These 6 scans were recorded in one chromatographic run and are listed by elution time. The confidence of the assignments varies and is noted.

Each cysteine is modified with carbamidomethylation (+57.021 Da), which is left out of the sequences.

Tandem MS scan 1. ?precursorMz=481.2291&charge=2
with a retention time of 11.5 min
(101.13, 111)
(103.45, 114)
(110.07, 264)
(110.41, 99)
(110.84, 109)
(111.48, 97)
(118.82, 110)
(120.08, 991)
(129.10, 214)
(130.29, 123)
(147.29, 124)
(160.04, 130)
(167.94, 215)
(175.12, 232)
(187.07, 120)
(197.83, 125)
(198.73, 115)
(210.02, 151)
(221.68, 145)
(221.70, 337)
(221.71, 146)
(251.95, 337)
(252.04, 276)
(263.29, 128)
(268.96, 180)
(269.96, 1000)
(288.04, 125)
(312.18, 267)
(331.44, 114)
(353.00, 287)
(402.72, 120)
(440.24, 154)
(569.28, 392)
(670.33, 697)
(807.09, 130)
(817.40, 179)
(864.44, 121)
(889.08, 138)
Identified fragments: [(175.12, "y1 +R"), (312.18, "y2 +H"), (440.24, "y3 +Q"), (569.28, "y4 +E"), (670.33, "y5 +T"), (817.40, "y6 +F"), (110.07, "H immonium"), (120.08, "F immonium")]
Top candidate: GSFTEQHR
Confidence: 99%
Chemical formula: C40H60N14O14 | Precursor neutral mass: 960.444 Da | Stretches of unproven order: G1-S2

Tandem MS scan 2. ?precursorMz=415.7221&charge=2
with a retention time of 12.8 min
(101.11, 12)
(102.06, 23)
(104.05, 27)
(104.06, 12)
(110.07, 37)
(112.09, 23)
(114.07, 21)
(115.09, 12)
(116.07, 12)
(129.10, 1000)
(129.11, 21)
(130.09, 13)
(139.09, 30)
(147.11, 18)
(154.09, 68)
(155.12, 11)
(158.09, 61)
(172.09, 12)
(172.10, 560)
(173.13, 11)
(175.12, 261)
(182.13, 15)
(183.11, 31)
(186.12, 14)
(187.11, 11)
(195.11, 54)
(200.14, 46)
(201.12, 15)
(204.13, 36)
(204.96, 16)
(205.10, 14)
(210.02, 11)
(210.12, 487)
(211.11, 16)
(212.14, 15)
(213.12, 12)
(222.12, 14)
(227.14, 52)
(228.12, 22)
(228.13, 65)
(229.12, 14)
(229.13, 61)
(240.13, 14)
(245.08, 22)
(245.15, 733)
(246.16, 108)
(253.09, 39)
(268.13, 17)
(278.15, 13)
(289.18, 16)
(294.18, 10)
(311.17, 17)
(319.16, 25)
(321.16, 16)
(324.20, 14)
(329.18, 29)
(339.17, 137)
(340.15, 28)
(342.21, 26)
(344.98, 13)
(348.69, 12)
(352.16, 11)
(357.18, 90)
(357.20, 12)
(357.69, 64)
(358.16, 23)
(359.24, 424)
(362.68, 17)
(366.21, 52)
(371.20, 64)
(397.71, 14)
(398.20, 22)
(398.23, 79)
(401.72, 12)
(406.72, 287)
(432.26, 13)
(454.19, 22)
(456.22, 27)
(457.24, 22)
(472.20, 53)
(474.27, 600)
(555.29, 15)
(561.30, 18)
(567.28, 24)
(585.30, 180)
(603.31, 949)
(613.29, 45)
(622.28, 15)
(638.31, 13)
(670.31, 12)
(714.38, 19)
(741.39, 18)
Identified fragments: [(175.12, "y1 +R"), (246.16, "y2 +A"), (474.27, "y4 +VE"), (603.31, "y5 +E"), (366.21, "y6^2 +K"), (228.13, "b2 +(+27.99)-AK"), (357.18, "b3 +E"), (158.09, "y1-NH3"), (229.13, "y2-NH3"), (457.24, "y4-NH3"), (714.38, "y6-NH3"), (357.20, "y6-H2O^2"), (357.69, "y6-NH3^2"), (210.12, "b2-H2O"), (211.11, "b2-NH3"), (339.17, "b3-H2O"), (340.15, "b3-NH3"), (567.28, "b5-H2O"), (638.31, "b6-H2O"), (200.14, "a2"), (329.18, "a3"), (406.72, "precursor-H2O^2"), (201.12, "internal EV-CO"), (229.12, "internal EV"), (358.16, "internal EVE"), (101.11, "K immonium"), (102.06, "E immonium"), (112.09, "R-NH3 immonium")]
Top candidate: (+27.99)-AKEVEAR
Confidence: 65%
Alternative assignments: ELNDLAR (prob. 5%)
Precursor neutral mass: 829.430 Da

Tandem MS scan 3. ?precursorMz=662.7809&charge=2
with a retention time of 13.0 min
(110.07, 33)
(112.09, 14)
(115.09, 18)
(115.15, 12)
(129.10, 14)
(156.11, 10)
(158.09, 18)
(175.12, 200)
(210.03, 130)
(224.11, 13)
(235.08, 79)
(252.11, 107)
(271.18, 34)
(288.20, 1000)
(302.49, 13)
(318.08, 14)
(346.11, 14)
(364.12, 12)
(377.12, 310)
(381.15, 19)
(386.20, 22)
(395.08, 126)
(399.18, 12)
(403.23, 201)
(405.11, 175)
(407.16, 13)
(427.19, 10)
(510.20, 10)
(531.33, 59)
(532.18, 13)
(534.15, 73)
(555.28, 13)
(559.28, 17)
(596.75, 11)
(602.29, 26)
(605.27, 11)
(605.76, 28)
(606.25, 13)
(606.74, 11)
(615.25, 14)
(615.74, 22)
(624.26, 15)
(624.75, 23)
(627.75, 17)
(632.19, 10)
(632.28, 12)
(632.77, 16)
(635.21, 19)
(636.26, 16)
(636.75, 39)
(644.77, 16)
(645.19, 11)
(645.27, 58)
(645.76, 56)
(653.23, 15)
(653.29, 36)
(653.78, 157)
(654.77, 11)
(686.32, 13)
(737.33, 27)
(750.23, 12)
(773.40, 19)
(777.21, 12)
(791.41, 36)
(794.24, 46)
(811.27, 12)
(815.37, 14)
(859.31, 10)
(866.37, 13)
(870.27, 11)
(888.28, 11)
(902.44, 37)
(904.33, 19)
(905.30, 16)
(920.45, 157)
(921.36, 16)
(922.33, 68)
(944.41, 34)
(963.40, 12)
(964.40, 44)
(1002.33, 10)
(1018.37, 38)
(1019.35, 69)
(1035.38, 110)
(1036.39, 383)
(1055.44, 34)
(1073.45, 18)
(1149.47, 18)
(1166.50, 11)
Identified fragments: [(175.12, "y1 +R"), (288.20, "y2 +L"), (403.23, "y3 +D"), (531.33, "y4 +K"), (791.41, "y6 +EM"), (920.45, "y7 +E"), (1073.45, "y8 +E(+23.96)"), (605.76, "y9^2 +H"), (252.11, "b2 +NH"), (405.11, "b3 +E(+23.96)"), (534.15, "b4 +E"), (794.24, "b6 +EM"), (922.33, "b7 +K"), (158.09, "y1-NH3"), (271.18, "y2-NH3"), (386.20, "y3-NH3"), (773.40, "y6-H2O"), (902.44, "y7-H2O"), (1055.44, "y8-H2O"), (596.75, "y9-H2O^2"), (235.08, "b2-NH3"), (645.19, "b5-H2O"), (777.21, "b6-NH3"), (904.33, "b7-H2O"), (905.30, "b7-NH3"), (1019.35, "b8-H2O"), (224.11, "a2"), (377.12, "a3"), (653.78, "precursor-H2O^2"), (110.07, "H immonium"), (112.09, "R-NH3 immonium")]
Top candidate: NHEEEMKDLR with an aluminium ion in place of three protons (+23.958 Da) (unlocalised)
Confidence: 90%
Precursor neutral mass: 1323.547 Da

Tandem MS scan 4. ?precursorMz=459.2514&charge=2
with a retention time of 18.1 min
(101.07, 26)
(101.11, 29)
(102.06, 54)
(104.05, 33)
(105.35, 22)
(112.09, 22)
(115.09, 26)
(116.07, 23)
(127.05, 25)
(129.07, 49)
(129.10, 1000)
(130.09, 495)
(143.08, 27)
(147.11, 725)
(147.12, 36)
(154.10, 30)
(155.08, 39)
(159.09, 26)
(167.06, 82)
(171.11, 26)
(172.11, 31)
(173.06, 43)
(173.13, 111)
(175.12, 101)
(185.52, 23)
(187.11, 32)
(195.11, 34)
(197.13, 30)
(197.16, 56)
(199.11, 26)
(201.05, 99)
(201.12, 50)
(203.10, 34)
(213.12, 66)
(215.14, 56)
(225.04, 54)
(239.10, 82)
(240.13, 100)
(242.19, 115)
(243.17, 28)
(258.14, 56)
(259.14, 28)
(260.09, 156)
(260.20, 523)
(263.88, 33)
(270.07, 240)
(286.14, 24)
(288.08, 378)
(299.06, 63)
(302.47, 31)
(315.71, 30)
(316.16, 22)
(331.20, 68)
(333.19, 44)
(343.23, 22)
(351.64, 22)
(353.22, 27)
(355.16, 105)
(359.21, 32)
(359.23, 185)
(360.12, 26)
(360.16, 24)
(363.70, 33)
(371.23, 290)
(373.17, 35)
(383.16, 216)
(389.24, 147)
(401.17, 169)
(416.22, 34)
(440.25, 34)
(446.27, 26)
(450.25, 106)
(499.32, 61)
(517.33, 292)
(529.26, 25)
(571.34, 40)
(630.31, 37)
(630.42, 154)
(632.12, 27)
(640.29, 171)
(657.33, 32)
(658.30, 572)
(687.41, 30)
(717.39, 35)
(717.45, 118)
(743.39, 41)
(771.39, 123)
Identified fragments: [(147.11, "y1 +K"), (260.20, "y2 +L"), (389.24, "y3 +E"), (517.33, "y4 +K"), (331.20, "y6^2 +SG"), (401.17, "b4"), (529.26, "b5 +K"), (658.30, "b6 +E"), (771.39, "b7 +L"), (129.10, "y1-H2O"), (130.09, "y1-NH3"), (242.19, "y2-H2O"), (243.17, "y2-NH3"), (371.23, "y3-H2O"), (499.32, "y4-H2O"), (383.16, "b4-H2O"), (640.29, "b6-H2O"), (373.17, "a4"), (630.31, "a6"), (743.39, "a7"), (450.25, "precursor-H2O^2"), (240.13, "internal KE-H2O"), (258.14, "internal KE"), (260.09, "internal DSG"), (101.11, "K immonium"), (102.06, "E immonium")]
Top candidate: (+27.99)-LDSGKELK
Confidence: 90%
Chemical formula: C39H68N10O15 | Precursor neutral mass: 916.488 Da | Stretches of unproven order: L1-D2, S3-G4

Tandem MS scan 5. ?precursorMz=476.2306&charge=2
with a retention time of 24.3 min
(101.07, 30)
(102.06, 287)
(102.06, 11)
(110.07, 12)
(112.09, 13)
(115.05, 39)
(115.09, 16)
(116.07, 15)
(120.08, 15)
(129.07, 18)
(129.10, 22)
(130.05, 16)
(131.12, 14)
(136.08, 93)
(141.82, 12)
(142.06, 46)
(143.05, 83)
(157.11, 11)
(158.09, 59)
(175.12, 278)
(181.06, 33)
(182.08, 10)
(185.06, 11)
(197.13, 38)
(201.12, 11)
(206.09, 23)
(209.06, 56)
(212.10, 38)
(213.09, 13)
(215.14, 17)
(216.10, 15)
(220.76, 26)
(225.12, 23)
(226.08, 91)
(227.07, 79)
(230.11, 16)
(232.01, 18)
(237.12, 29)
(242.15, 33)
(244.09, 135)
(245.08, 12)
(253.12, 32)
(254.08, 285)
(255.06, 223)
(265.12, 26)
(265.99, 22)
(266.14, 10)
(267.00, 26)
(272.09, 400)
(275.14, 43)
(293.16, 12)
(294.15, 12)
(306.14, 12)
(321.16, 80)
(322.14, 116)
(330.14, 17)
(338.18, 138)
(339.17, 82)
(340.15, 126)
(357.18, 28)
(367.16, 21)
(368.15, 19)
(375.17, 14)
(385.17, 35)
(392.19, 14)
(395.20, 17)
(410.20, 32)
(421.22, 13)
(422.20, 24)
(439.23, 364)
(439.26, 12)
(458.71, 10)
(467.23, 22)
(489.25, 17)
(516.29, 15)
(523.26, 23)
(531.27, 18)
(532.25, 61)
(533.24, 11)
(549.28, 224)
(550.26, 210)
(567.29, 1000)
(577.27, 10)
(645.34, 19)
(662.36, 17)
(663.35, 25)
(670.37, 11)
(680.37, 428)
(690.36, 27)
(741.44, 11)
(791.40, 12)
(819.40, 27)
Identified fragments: [(175.12, "y1 +R"), (338.18, "y2 +Y"), (439.23, "y3 +T"), (567.29, "y5 +AG"), (680.37, "y6 +L"), (272.09, "b2 +(+27.99)-QD"), (385.17, "b3 +L"), (157.11, "y1-H2O"), (158.09, "y1-NH3"), (321.16, "y2-NH3"), (421.22, "y3-H2O"), (422.20, "y3-NH3"), (549.28, "y5-H2O"), (550.26, "y5-NH3"), (275.14, "y5-H2O^2"), (662.36, "y6-H2O"), (663.35, "y6-NH3"), (254.08, "b2-H2O"), (255.06, "b2-NH3"), (367.16, "b3-H2O"), (368.15, "b3-NH3"), (129.07, "a1"), (244.09, "a2"), (357.18, "a3"), (467.23, "precursor-H2O^2"), (212.10, "internal AGT-H2O"), (230.11, "internal AGT"), (237.12, "internal TY-CO"), (242.15, "internal LAG"), (265.12, "internal TY"), (322.14, "internal GTY"), (101.07, "Q immonium"), (112.09, "R-NH3 immonium"), (136.08, "Y immonium")]
Top candidate: (+27.99)-QDLAGTYR
Confidence: 75%
Precursor neutral mass: 950.447 Da

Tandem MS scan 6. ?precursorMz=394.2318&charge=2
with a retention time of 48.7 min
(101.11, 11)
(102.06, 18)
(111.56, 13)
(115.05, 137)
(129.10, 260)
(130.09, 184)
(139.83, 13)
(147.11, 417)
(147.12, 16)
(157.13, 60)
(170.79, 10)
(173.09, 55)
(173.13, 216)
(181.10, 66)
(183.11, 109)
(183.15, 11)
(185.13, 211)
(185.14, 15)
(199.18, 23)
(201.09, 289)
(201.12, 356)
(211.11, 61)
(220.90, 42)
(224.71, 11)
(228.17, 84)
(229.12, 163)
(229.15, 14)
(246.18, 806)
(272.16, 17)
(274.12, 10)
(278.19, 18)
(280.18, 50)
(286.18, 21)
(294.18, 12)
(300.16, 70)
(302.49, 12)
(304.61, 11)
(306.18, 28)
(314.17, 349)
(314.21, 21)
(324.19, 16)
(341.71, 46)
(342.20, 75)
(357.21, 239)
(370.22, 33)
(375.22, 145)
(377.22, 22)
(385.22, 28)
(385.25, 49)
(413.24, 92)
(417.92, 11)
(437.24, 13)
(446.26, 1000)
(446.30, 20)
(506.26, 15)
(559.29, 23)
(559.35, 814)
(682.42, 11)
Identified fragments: [(147.11, "y1 +K"), (246.18, "y2 +V"), (375.22, "y3 +E"), (446.26, "y4 +A"), (559.35, "y5 +I"), (280.18, "y5^2"), (229.12, "b2 +(+27.99)-VT"), (342.20, "b3 +I"), (413.24, "b4 +A"), (129.10, "y1-H2O"), (130.09, "y1-NH3"), (228.17, "y2-H2O"), (229.15, "y2-NH3"), (357.21, "y3-H2O"), (211.11, "b2-H2O"), (324.19, "b3-H2O"), (201.12, "a2"), (314.21, "a3"), (385.22, "precursor-H2O^2"), (157.13, "internal IA-CO"), (173.09, "internal AE-CO"), (185.13, "internal IA"), (201.09, "internal AE"), (286.18, "internal TIA"), (300.16, "internal AEV"), (314.17, "internal IAE"), (101.11, "K immonium"), (102.06, "E immonium")]
Top candidate: (+27.99)-VTIAEVK
Confidence: 85%
Chemical formula: C35H62N8O12 | Precursor neutral mass: 786.449 Da | Stretches of unproven order: V1-T2

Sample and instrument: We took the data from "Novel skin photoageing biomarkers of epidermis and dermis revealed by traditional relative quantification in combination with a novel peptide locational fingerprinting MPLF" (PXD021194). The analysed material came from Homo sapiens. Sample conditions: material: skin epidermis. Protease used: trypsin. Run on Q Exactive, fragmented with HCD.